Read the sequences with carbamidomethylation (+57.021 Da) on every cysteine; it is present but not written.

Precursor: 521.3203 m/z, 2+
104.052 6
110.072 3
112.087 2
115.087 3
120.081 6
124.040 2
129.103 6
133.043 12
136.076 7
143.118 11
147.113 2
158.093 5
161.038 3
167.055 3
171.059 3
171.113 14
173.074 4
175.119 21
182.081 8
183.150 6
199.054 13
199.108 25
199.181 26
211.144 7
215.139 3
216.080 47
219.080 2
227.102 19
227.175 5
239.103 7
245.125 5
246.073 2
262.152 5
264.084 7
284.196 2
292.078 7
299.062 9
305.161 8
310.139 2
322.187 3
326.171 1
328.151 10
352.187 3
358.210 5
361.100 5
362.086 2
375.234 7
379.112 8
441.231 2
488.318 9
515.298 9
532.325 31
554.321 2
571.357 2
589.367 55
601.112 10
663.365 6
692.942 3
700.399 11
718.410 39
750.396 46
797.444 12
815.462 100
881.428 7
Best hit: LLPETLLSR - very strong, 99%
Molecular formula: C47H84N12O14
Calculated mass: 1040.6230 Da
Error: +2.9 ppm
Explained intensity: 52%
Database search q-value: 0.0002
Residues whose order the peaks leave open: none
Assignments:
104.052 6 ?
110.072 3 ?
112.087 2 imm. R-NH3
115.087 3 ?
120.081 6 ?
124.040 2 ?
129.103 6 ?
133.043 12 ?
136.076 7 ?
143.118 11 ?
147.113 2 ?
158.093 5 y1-NH3
161.038 3 ?
167.055 3 ?
171.059 3 ?
171.113 14 ?
173.074 4 ?
175.119 21 y1
182.081 8 ?
183.150 6 int LP-CO
199.054 13 ?
199.108 25 int PE-CO
199.181 26 a2
211.144 7 int LP
215.139 3 int TL
216.080 47 ?
219.080 2 ?
227.102 19 int PE
227.175 5 b2
239.103 7 ?
245.125 5 y2-NH3
246.073 2 ?
262.152 5 y2
264.084 7 ?
284.196 2 ?
292.078 7 ?
299.062 9 ?
305.161 8 ?
310.139 2 int PET-H2O
322.187 3 ?
326.171 1 ?
328.151 10 int PET
352.187 3 ?
358.210 5 y3-NH3
361.100 5 ?
362.086 2 ?
375.234 7 y3
379.112 8 ?
441.231 2 ?
488.318 9 y4
515.298 9 ?
532.325 31 ?
554.321 2 b5
571.357 2 y5-H2O
589.367 55 y5
601.112 10 ?
663.365 6 ?
692.942 3 ?
700.399 11 y6-H2O
718.410 39 y6
750.396 46 ?
797.444 12 ?
815.462 100 y7
881.428 7 ?
Probable co-eluting peptide: CMSMPLFR, charge 2, m/z 521.24; its peaks: 292.078 [b2]; 322.187 [y2]; 379.112 [b3]; 532.325 [y4]; 663.365 [y5]; 750.396 [y6]

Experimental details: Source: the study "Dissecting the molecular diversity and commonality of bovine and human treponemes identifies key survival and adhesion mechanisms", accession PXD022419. Sample details: organism: Treponema pedis; material: cell pellet. The proteins had been digested by trypsin. The instrument was Q Exactive.